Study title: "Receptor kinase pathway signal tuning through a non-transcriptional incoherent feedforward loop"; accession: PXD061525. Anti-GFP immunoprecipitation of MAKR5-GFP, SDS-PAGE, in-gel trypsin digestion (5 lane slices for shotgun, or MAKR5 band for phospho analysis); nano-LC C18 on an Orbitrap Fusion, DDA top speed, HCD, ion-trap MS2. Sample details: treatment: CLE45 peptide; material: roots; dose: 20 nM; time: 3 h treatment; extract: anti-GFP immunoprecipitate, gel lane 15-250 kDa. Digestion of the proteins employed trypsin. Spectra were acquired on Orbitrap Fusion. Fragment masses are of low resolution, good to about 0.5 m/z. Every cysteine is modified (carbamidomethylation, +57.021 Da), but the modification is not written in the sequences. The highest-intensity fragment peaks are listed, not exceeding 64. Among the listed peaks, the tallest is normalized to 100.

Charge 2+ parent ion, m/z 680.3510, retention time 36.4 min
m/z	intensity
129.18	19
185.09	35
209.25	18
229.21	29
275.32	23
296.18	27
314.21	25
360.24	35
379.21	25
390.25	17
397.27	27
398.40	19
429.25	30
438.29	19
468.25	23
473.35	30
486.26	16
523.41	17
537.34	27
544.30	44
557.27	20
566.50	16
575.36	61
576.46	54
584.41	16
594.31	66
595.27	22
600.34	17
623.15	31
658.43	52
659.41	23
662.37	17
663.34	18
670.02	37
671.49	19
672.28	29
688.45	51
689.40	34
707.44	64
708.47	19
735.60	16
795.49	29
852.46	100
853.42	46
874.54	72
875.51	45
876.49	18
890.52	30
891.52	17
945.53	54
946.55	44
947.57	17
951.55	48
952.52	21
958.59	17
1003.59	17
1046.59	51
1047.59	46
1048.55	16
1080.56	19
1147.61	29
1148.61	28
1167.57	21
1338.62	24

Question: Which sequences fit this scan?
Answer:
1. DPTTAWLGQDKK 0.99

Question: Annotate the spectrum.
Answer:
y1-H2O	129.18
a2	185.09
y2	275.32
b3-H2O	296.18
b3	314.21
y3	390.25
b4-H2O	397.27
b5-H2O	468.25
y8^2	473.35
b5	486.26
y5-H2O	557.27
y5	575.36
y11^2	623.15
prec-H2O^2	671.49
b6	672.28
y6	688.45
y7	874.54
y7 13C	875.51
y8	945.53
y9	1046.59
y10	1147.61

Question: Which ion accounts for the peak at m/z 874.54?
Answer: It is y7 at m/z 874.54: the last 7 residues (WLGQDKK), charge 1+.

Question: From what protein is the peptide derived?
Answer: Beta-fructofuranosidase, insoluble isoenzyme CWINV1 (CWINV1, Q43866), residues 192 to 203 (other genes whose proteins hold it: 5).

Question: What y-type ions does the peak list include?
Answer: y2, y3, y5, y6, y7, y8, y9, y10 and y11.